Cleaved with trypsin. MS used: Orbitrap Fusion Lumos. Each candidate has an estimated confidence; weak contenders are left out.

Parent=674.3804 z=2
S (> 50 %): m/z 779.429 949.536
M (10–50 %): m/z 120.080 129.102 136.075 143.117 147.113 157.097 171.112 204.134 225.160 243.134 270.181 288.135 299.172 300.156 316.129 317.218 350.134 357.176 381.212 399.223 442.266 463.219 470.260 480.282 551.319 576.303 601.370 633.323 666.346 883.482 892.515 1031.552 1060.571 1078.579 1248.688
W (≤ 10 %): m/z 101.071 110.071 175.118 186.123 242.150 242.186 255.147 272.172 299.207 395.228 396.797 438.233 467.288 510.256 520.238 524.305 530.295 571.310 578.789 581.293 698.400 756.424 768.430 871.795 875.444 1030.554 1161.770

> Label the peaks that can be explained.
147.113 [y1], 204.134 [y2], 317.218 [y3], 480.282 [y4], 551.319 [y5], 666.346 [y6], 779.429 [y7], 892.515 [y8], 949.536 [y9], 1078.579 [y10], 1248.688 [y12], 157.097 [b2], 270.181 [b3], 399.223 [b4], 186.123 [y2-H2O], 299.207 [y3-H2O], 1060.571 [y10-H2O], 381.212 [b4-H2O], 438.233 [b5-H2O], 129.102 [a2], 242.186 [a3], 143.117 [int(GL-CO)], 171.112 [int(GL)], 243.134 [int(LQ[+0.9840])], 300.156 [int(GLQ[+0.9840])], 350.134 [int(DAY)], 357.176 [int(GLQ[+0.9840]G)], 463.219 [int(IDAY)], 136.075 [immonium Y]

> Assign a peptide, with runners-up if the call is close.
#1 VGLQ[+0.9840]GIIDAYLGK | 99%

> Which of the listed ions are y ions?
y1, y2, y3, y4, y5, y6, y7, y8, y9, y10 and y12.